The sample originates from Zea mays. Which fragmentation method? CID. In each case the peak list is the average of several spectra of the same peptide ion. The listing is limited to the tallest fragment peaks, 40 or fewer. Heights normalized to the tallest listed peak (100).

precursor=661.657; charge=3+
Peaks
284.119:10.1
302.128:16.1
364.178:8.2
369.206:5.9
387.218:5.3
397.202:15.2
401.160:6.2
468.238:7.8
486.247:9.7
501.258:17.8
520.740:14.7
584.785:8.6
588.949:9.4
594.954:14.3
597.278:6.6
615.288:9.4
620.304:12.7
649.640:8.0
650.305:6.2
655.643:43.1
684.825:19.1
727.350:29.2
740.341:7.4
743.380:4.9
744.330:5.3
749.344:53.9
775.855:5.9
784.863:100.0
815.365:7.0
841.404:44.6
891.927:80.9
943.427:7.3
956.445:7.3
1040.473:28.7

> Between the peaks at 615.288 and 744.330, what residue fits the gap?
Gap: 129.042 | Match: glutamate (E) | Residue mass: 129.043

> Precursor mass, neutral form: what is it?
The value is 1981.949 Da, the product of (m/z − 1.00728) and 3.

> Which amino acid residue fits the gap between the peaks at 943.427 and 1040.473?
Observed 97.046, residue mass 97.053, matched to proline (P).

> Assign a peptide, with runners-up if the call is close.
AETLAEEAKPSEPEPQEK (confidence 99%)

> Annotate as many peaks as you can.
y4 501.26, y6 727.35, y6^2 364.18, y8 943.43, y9 1040.47, y9^2 520.74, y10^2 584.79, y11^2 620.30, y12^2 684.83, y13^2 749.34, y14^2 784.86, y15^2 841.40, y16^2 891.93, y16^3 594.95, y17^2 956.45, b3 302.13, b5 486.25, b6 615.29, b7 744.33, b8 815.37, y13-H2O^2 740.34, y14-H2O^2 775.86, b3-H2O 284.12, b4-H2O 397.20, b5-H2O 468.24, b6-H2O 597.28, prec-H2O^3 655.64, int AEEA 401.16